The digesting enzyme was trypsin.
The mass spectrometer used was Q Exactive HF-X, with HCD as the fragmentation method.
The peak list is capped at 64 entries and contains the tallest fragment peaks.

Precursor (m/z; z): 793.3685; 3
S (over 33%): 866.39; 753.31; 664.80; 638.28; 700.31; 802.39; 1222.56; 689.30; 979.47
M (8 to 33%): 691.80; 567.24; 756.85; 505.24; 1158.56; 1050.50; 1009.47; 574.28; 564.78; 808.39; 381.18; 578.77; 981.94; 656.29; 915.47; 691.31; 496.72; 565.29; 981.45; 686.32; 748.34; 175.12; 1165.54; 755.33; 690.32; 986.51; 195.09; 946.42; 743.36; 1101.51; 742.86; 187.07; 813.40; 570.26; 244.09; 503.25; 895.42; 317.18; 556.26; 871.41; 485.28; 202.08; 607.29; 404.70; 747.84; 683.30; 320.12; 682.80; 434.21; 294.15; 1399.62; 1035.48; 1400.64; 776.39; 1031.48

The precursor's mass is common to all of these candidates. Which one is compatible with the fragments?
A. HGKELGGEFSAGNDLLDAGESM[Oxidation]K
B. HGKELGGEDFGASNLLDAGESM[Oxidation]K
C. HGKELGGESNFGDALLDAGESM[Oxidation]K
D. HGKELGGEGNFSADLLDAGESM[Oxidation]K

Final answer: C, HGKELGGESNFGDALLDAGESM[Oxidation]K. The counts of b and y ions that match are 14 for A, 14 for B, 23 for C and 16 for D.

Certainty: firm, 99%
Peak annotations:
GE internal: 187.07
b2: 195.09
SN internal: 202.08
GGE internal: 244.09
y2: 294.15
y3-64: 317.18
FGD internal: 320.12
y3: 381.18
b8^2: 404.70
b4-18: 434.21
b10-17^2: 496.72
y5-64: 503.25
b10^2: 505.24
y5: 567.24
b11-17^2: 570.26
y6-64: 574.28
b11^2: 578.77
b12^2: 607.29
y6: 638.28
b13-17^2: 656.29
b13^2: 664.80
y7-64: 689.30
b14-18^2: 691.31
b14-17^2: 691.80
b14^2: 700.31
b15-18^2: 747.84
b15-17^2: 748.34
y7: 753.31
b15^2: 756.85
y8-64: 802.39
b8: 808.39
b16^2: 813.40
y8: 866.39
b9: 895.42
y9-64: 915.47
y9: 979.47
y10-64: 986.51
b10: 1009.47
y10: 1050.50
y12-64: 1158.56
y11: 1165.54
y12: 1222.56
b14: 1399.62